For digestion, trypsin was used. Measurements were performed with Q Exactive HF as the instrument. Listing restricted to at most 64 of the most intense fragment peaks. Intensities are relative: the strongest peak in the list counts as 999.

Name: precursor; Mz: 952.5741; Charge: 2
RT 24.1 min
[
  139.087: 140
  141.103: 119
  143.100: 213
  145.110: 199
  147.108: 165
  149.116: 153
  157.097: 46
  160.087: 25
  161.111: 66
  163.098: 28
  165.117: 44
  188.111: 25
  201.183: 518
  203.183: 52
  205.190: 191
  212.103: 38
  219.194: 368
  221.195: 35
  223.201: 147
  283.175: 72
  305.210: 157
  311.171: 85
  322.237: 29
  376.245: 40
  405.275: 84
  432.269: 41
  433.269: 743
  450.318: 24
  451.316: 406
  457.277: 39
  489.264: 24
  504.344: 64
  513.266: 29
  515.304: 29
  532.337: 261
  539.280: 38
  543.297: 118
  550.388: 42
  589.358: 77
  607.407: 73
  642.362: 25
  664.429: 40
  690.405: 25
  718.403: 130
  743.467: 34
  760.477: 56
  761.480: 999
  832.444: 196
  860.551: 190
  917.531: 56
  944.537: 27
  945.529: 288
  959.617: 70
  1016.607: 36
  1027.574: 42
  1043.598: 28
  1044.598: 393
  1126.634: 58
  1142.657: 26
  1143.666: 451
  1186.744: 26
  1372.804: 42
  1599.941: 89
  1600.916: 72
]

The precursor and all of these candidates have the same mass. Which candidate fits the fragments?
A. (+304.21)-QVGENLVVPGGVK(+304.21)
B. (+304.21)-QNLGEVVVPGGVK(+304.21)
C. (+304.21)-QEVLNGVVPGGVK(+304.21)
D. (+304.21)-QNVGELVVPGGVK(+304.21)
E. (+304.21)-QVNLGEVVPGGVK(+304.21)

A
The b and y ion matches total 17 for A, 11 for B, 11 for C, 12 for D and 13 for E.

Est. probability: 99%
What each peak is: 157.097 is int VG, 212.103 is int PGG, 305.210 is tag ion, 311.171 is int VPGG, 405.275 is a1, 433.269 is b1, 451.316 is y1, 504.344 is a2, 532.337 is b2, 550.388 is y2, 589.358 is b3, 607.407 is y3, 664.429 is y4, 690.405 is a4, 718.403 is b4, 761.480 is y5, 832.444 is b5, 860.551 is y6, 917.531 is a6, 945.529 is b6, 959.617 is y7, 1016.607 is a7, 1027.574 is b7-17, 1044.598 is b7, 1126.634 is b8-17, 1143.666 is b8, 1186.744 is y9, 1372.804 is y11